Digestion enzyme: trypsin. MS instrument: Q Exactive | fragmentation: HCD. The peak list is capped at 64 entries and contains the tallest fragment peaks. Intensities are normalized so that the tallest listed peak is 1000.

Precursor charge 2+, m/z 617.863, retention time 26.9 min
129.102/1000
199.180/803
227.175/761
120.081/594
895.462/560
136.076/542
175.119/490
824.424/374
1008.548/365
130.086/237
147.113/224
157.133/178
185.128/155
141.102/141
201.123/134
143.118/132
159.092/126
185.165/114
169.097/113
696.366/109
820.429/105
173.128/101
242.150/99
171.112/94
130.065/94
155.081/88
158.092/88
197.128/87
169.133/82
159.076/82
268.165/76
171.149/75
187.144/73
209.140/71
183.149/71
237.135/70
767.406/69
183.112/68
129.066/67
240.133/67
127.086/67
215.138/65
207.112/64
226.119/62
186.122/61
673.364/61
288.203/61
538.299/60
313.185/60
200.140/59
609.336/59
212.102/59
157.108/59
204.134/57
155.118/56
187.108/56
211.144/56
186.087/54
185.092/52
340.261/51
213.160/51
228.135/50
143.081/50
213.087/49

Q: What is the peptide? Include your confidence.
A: LIIAGASAYSLR
Certainty: 0.99

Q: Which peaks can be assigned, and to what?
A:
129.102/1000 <none>
199.180/803 <a2>
227.175/761 <b2>
120.081/594 <none>
895.462/560 <y9>
136.076/542 <Y immonium>
175.119/490 <y1>
824.424/374 <y8>
1008.548/365 <y10>
130.086/237 <none>
147.113/224 <none>
157.133/178 <internal IA-CO>
185.128/155 <internal IA>
141.102/141 <none>
201.123/134 <internal SL>
143.118/132 <none>
159.092/126 <none>
185.165/114 <none>
169.097/113 <none>
696.366/109 <y6>
820.429/105 <none>
173.128/101 <internal SL-CO>
242.150/99 <internal IAG>
171.112/94 <none>
130.065/94 <none>
155.081/88 <none>
158.092/88 <y1-NH3>
197.128/87 <none>
169.133/82 <none>
159.076/82 <internal AS>
268.165/76 <none>
171.149/75 <none>
187.144/73 <none>
209.140/71 <none>
183.149/71 <none>
237.135/70 <none>
767.406/69 <y7>
183.112/68 <internal SL-H2O>
129.066/67 <internal AG>
240.133/67 <none>
127.086/67 <none>
215.138/65 <none>
207.112/64 <none>
226.119/62 <none>
186.122/61 <none>
673.364/61 <none>
288.203/61 <y2>
538.299/60 <y4>
313.185/60 <internal IAGA>
200.140/59 <none>
609.336/59 <y5>
212.102/59 <none>
157.108/59 <y1-H2O>
204.134/57 <none>
155.118/56 <none>
187.108/56 <none>
211.144/56 <none>
186.087/54 <none>
185.092/52 <none>
340.261/51 <b3>
213.160/51 <none>
228.135/50 <none>
143.081/50 <none>
213.087/49 <none>